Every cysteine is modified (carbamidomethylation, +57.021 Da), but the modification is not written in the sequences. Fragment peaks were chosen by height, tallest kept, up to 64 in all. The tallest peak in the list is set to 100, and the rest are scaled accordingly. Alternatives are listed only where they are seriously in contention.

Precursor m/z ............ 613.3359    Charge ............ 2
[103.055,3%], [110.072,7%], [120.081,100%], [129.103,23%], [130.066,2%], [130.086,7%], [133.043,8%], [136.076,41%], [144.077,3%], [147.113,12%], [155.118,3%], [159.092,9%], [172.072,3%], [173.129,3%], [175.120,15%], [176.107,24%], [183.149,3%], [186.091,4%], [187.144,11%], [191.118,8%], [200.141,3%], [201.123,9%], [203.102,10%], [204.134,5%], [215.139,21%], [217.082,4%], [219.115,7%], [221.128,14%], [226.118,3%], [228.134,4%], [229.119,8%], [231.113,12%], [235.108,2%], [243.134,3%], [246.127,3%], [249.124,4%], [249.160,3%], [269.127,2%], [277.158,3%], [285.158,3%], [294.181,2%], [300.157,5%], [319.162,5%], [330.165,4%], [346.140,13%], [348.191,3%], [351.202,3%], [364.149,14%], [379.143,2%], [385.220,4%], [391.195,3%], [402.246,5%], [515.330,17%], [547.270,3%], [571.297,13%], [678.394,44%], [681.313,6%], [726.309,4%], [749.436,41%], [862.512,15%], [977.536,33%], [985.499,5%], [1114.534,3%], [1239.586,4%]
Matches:
1) FTDLAYIVQR, probability 99%
PTMs: none | Molecular formula: C57H88N14O16 | Calculated monoisotopic mass: 1224.6503 Da | Precursor error: +5.7 ppm | Bonds covered: 7 of 9 | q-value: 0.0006 | Protein: 1-deoxy-D-xylulose 5-phosphate reductoisomerase (dxr, S5ZW97) | Order not shown by the fragments: F1-T2, V8-Q9
Annotated peaks: y(1) 175.120; y(3) 402.246; y(4) 515.330; y(5) 678.394; y(6) 749.436; y(7) 862.512; y(8) 977.536; b(2) 249.124; b(3) 364.149; y(3)-NH3 385.220; b(2)-H2O 231.113; b(3)-H2O 346.140; a(2) 221.128; int VQ-CO 200.141; int DL-CO 201.123; int TD 217.082; int VQ 228.134; int DL 229.119; int AY 235.108; int YI-CO 249.160; int YI 277.158; int DLA 300.157; int TDL 330.165; int LAY 348.191; imm(F) 120.081; imm(Y) 136.076

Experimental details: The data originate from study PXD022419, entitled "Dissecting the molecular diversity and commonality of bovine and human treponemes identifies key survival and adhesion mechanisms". Sample details: organism: Treponema pedis; material: cell pellet. Proteins were subjected to digestion with trypsin. MS used: Q Exactive.